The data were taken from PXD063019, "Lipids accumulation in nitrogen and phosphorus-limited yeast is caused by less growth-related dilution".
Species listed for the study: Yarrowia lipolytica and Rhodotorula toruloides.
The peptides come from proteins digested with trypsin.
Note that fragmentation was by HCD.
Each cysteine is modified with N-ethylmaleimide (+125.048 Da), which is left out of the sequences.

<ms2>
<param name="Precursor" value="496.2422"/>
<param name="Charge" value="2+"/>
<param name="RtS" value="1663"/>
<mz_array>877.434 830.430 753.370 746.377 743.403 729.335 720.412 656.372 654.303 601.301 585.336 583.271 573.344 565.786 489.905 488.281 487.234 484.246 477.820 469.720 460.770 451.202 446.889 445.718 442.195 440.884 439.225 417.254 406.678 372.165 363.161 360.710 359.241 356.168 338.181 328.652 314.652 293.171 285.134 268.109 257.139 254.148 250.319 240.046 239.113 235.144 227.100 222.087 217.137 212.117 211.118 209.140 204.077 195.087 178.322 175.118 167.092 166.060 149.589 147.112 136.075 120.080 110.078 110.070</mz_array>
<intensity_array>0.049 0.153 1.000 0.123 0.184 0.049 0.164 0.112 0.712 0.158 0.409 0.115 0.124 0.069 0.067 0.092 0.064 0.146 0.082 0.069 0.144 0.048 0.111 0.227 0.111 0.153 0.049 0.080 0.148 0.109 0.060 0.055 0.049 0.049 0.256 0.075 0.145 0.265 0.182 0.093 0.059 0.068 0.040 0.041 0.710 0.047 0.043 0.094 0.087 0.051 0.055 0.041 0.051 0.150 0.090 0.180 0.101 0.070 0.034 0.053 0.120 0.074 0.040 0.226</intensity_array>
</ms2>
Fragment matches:
175.118 y1 +R
583.271 y4 +NMY
753.370 y6 +VA
445.718 y7++ +H
239.113 b2 +TH
338.181 b3 +V
654.303 b6 +ANM
211.118 a2
487.234 p-H2O++
110.070 immonium H
136.075 immonium Y
Peptide candidates:
- THVANMYR (very high, 99%)
PTMs: none; Elemental formula: C42H66N14O12S; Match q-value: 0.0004; Observed mass: 990.470 Da; Order not fixed by the main ion series: N5-M6